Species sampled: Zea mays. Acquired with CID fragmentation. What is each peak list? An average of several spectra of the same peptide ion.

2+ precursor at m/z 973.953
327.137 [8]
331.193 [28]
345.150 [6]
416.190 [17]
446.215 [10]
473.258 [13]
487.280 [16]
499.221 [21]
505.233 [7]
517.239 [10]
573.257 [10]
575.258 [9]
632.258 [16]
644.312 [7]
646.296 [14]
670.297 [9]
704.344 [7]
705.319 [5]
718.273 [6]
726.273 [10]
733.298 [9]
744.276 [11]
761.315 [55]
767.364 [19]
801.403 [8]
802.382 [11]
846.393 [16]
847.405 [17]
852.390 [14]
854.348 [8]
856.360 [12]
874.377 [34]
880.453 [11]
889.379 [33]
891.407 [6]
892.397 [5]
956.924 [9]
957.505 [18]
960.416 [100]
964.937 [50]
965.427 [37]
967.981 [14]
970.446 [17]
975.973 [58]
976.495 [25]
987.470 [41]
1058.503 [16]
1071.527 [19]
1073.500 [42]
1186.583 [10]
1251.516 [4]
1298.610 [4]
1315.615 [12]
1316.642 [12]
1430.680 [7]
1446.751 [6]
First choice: WGTATDELIAQDAEDSPK
Chance of being right: 0.99
Other possibilities: none close
Molecular formula: C83H127N21O33
Theoretical neutral mass: 1945.8905 Da
Residues the ladder does not order: W1-G2, S16-K18
Peak annotations: 327.14 -> b3-H2O; 331.19 -> y3; 345.15 -> b3; 416.19 -> b4; 446.22 -> y4; 499.22 -> b5-H2O; 517.24 -> b5; 575.26 -> y5; 632.26 -> b6; 646.30 -> y6; 733.30 -> a7; 761.32 -> b7; 846.39 -> a8; 847.41 -> a8 isotope; 852.39 -> y16(2+); 856.36 -> b8-H2O; 874.38 -> b8; 889.38 -> y8; 960.42 -> y9; 964.94 -> prec-H2O(2+); 965.43 -> prec-NH3(2+); 987.47 -> b9; 1058.50 -> b10; 1073.50 -> y10; 1186.58 -> b11; 1298.61 -> y12-NH3; 1315.62 -> y12; 1430.68 -> y13